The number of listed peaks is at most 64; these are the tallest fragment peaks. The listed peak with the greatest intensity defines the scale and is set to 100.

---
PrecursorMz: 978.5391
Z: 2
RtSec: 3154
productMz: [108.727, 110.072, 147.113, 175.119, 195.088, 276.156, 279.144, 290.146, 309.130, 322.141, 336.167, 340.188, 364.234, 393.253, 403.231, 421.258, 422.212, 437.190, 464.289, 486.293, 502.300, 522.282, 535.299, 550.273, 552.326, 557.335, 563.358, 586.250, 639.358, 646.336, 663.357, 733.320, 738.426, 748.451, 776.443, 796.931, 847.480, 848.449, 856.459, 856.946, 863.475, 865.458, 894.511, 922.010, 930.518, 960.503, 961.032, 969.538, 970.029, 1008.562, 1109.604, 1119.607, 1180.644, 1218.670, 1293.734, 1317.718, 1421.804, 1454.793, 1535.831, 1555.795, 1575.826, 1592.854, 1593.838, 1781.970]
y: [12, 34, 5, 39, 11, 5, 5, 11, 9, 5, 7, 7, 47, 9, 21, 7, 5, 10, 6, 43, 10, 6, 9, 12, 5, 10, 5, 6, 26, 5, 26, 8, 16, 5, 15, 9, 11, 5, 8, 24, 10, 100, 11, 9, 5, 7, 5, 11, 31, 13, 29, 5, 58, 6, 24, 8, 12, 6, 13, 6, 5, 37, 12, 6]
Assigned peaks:
| m/z | ion |
|---|---|
| 175.119 | y1 |
| 290.146 | y2 |
| 403.231 | y3 |
| 502.300 | y4 |
| 639.358 | y5 |
| 738.426 | y6 |
| 894.511 | y8 |
| 1008.562 | y9 |
| 1109.604 | y10 |
| 1180.644 | y11 |
| 1293.734 | y12 |
| 1535.831 | y14 |
| 1592.854 | y15 |
| 796.931 | y15(2+) |
| 865.458 | y16(2+) |
| 922.010 | y17(2+) |
| 364.234 | b3 |
| 421.258 | b4 |
| 535.299 | b5 |
| 663.357 | b6 |
| 776.443 | b7 |
| 847.480 | b8 |
| 1218.670 | b12 |
| 1317.718 | b13 |
| 1454.793 | b14 |
| 1781.970 | b17 |
| 1575.826 | y15-17 |
| 856.459 | y16-18(2+) |
| 856.946 | y16-17(2+) |
| 646.336 | b6-17 |
| 930.518 | b9-18 |
| 748.451 | a7 |
| 969.538 | parent-18(2+) |
| 970.029 | parent-17(2+) |
| 195.088 | internal HG |
| 309.130 | internal HGN |
| 422.212 | internal IHGN |
| 437.190 | internal HGNQ |
| 110.072 | H immonium |
Putative peptide: IIHGNQIATNGVVHVIDR
How sure: confident
Modifications: none; Calculated monoisotopic mass: 1955.0701 Da; Precursor mass error: -3.3 ppm; Explained intensity: 77%; Bond coverage: 16 of 17

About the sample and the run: Taxonomy: Homo sapiens. The sample: material: tumor tissue; clinical group: papillary craniopharyngioma. The proteins had been digested by trypsin. Spectra were recorded on Q Exactive Plus using HCD fragmentation.